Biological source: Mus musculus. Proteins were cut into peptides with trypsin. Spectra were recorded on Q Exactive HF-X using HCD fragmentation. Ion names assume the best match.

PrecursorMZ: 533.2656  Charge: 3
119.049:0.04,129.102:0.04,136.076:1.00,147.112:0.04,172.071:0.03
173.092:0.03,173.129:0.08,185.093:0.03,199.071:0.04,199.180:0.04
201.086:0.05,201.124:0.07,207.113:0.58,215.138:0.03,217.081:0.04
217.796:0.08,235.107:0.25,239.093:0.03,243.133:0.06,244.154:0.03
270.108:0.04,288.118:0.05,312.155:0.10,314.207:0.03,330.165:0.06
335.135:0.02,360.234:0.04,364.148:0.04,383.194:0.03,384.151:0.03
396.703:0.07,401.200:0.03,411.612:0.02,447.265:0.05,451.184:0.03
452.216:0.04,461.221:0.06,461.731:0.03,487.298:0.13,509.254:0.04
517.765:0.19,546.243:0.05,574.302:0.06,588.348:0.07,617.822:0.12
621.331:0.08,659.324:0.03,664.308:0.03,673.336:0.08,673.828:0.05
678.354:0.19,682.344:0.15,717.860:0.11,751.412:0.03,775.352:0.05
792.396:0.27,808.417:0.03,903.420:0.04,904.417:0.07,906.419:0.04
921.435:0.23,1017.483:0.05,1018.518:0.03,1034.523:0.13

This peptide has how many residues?
Length: 15 residues.

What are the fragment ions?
{"129.102": "y_1-H2O", "136.076": "immonium Y", "147.112": "y_1", "172.071": "internal NG", "173.092": "internal AE-CO", "173.129": "internal SI-CO", "199.071": "internal ES-H2O", "201.086": "internal AE", "201.124": "internal SI", "207.113": "a_2", "215.138": "internal LE-CO", "217.081": "internal ES", "235.107": "b_2", "243.133": "internal LE", "270.108": "internal AES-H2O", "288.118": "internal AES", "312.155": "internal ESI-H2O", "314.207": "internal SIL", "330.165": "internal ESI", "360.234": "y_3", "364.148": "b_3", "396.703": "y_8^2+", "401.200": "internal AESI", "447.265": "y_4", "451.184": "b_4", "452.216": "y_9-H2O^2+", "461.221": "y_9^2+", "509.254": "y_10-NH3^2+", "517.765": "y_10^2+", "574.302": "y_11^2+", "617.822": "y_12^2+", "621.331": "y_6", "673.336": "y_13-H2O^2+", "673.828": "y_13-NH3^2+", "678.354": "y_7", "682.344": "y_13^2+", "717.860": "y_14^2+", "792.396": "y_8", "903.420": "b_8-NH3", "904.417": "y_9-NH3", "921.435": "y_9", "1017.483": "y_10-NH3", "1034.523": "y_10"}

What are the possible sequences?
YAESILENGSSSGRK
Confidence in the match: confident, 99%

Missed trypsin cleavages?
1 in total, after R14.

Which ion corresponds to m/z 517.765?
m/z 517.765, ion y_10^2+, the last 10 residues (LENGSSSGRK), charge 2+.